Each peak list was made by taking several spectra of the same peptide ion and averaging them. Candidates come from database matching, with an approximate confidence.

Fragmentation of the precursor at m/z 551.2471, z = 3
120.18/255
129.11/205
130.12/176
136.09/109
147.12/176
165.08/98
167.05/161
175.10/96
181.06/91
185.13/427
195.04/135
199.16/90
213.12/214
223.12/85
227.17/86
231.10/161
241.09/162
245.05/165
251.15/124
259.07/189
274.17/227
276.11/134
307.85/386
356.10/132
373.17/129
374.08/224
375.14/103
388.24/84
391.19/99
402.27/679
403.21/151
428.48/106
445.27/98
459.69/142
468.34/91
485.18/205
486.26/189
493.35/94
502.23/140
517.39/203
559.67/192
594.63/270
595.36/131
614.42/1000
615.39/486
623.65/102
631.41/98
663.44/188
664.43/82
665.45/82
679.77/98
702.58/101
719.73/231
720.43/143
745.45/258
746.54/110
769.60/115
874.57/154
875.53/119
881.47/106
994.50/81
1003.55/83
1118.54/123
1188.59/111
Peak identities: 120.18 is imm(F), 129.11 is y1-H2O, 147.12 is y1, 231.10 is a2, 241.09 is b2-H2O, 259.07 is b2, 307.85 is y5^2, 373.17 is y6^2, 402.27 is y3, 403.21 is y3 iso1, 445.27 is b7-H2O^2, 502.23 is y8^2, 517.39 is y4, 614.42 is y5, 615.39 is y5 iso1, 745.45 is y6, 746.54 is y6 iso1, 874.57 is y7, 1003.55 is y8, 1118.54 is y9
Rank 1: EEFQDEEMPDVRK
Confidence in the match: near certain
PTMs: none
Molecular formula: C69H106N18O27S
Theoretical neutral mass: 1650.7196 Da
Cleavages seen: 9 of 12

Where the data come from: The sample material stems from Zea mays. The data were collected using HCD fragmentation. The fragment scans are low resolution (about ±0.5 m/z).